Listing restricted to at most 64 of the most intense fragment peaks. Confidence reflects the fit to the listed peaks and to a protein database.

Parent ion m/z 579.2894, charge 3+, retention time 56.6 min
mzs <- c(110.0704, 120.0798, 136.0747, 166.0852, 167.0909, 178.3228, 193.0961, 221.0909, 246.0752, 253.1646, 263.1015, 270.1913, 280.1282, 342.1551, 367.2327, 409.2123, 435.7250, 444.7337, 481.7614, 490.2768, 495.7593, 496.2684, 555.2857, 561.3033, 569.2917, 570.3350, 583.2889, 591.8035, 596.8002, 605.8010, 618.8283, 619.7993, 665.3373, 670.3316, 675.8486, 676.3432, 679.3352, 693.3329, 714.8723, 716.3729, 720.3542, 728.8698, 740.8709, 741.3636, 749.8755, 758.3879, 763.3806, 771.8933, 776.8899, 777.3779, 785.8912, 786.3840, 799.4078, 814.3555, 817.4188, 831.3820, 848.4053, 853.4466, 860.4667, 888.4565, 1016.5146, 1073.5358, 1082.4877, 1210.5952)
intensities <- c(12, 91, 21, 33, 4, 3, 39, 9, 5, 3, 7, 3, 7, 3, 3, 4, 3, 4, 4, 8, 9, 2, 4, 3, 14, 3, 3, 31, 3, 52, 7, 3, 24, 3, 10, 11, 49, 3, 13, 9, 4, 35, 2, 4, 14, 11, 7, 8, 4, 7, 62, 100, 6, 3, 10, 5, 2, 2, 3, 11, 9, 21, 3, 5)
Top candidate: GYLRPETAQGHFVNF 99%
Theoretical neutral mass: 1734.8478 Da
Error: -0.8 ppm
Bond coverage: 11 of 14
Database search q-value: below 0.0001
Observed mass: 1734.846 Da
Peptide ends: one end was not made by the enzyme
Order not shown by the fragments: G1-Y2, L3-R4, P5-E6
Peaks accounted for: 166.0852: y1, 280.1282: y2, 848.4053: y7, 758.3879: y13(2+), 221.0909: b2, 490.2768: b4, 716.3729: b6, 817.4188: b7, 409.2123: b7(2+), 888.4565: b8, 444.7337: b8(2+), 1016.5146: b9, 1073.5358: b10, 1210.5952: b11, 605.8010: b11(2+), 679.3352: b12(2+), 728.8698: b13(2+), 785.8912: b14(2+), 263.1015: y2-17, 831.3820: y7-17, 693.3329: y12-17(2+), 749.8755: y13-17(2+), 799.4078: b7-18, 435.7250: b8-18(2+), 596.8002: b11-18(2+), 670.3316: b12-18(2+), 776.8899: b14-18(2+), 777.3779: b14-17(2+), 193.0961: a2, 860.4667: a8, 270.1913: LR internal, 342.1551: GHF internal, 110.0704: Imm-H, 120.0798: Imm-F, 136.0747: Imm-Y, 167.0909: y1 iso1

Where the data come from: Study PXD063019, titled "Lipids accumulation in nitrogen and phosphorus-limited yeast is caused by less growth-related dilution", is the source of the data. Species in the dataset: Yarrowia lipolytica and Rhodotorula toruloides. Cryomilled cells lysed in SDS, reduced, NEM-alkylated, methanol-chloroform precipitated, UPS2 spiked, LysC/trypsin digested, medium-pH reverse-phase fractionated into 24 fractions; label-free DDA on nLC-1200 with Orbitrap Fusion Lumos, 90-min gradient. Recorded for this sample: strain: IFO0880; material: cells; method: label-free data-dependent acquisition, Orbitrap Fusion Lumos. Digestion enzyme: trypsin. The data were collected using HCD fragmentation.